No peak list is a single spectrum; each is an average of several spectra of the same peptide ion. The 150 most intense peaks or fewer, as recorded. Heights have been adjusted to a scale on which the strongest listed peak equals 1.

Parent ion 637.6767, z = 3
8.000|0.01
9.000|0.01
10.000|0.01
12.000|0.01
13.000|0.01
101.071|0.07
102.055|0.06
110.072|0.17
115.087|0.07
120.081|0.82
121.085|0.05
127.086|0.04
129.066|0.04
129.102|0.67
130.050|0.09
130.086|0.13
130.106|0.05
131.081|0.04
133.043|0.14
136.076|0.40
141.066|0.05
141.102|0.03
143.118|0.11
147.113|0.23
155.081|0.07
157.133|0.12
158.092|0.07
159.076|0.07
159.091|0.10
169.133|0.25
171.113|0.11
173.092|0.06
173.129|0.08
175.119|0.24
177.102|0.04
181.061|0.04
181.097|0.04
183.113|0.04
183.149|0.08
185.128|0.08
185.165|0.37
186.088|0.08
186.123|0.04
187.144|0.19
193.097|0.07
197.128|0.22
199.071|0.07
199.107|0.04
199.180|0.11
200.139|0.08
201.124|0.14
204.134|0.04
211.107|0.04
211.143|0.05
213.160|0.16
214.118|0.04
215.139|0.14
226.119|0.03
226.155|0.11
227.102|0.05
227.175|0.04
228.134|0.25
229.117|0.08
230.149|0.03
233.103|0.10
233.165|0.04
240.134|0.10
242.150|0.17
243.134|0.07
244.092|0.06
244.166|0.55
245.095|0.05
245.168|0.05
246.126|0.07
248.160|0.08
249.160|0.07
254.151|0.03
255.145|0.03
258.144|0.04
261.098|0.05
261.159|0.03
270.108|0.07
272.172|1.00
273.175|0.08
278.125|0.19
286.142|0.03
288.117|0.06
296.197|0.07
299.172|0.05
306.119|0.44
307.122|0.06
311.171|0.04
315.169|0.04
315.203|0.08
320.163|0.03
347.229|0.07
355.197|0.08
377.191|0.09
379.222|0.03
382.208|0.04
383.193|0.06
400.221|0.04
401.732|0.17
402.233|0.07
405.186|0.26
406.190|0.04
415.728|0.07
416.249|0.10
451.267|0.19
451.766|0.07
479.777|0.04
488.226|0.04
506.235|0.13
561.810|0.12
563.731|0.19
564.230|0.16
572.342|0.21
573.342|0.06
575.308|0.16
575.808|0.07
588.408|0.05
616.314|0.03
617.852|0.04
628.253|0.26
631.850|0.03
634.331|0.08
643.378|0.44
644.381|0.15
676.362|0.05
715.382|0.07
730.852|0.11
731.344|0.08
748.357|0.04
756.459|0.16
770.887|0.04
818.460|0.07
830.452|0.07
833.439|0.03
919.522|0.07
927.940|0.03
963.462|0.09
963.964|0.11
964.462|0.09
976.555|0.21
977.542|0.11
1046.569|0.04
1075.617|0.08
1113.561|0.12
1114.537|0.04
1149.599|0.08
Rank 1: HEMNKPVVGYIAGVTAPK
Certainty: high
Modifications: none
Explained intensity: 31%
Backbone bonds with an ion: 10 of 17
Residues the ladder does not order: H1-V7, G13-V14
Explained peaks: y1 147.113, y2 244.166, y3 315.203, y4 416.249, y6 572.342, y7 643.378, y8 756.459, y9 919.522, y10 976.555, y11 1075.617, y1-H2O 129.102, y1-NH3 130.086, y2-H2O 226.155, y5-H2O++ 249.160, y9-H2O++ 451.267, y10-H2O++ 479.777, int AGV 228.134, int GVT-H2O 240.134, int IAG 242.150, int GVT 258.144, int PVV 296.197, int VGY 320.163, immonium E 102.055, immonium H 110.072, immonium Y 136.076, y1-H2O iso1 130.106, y2 iso1 245.168, y9-H2O++ iso1 451.766, y6 iso1 573.342, y7 iso1 644.381, y10 iso1 977.542

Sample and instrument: Sample: Escherichia coli. For these spectra the fragmentation method was HCD.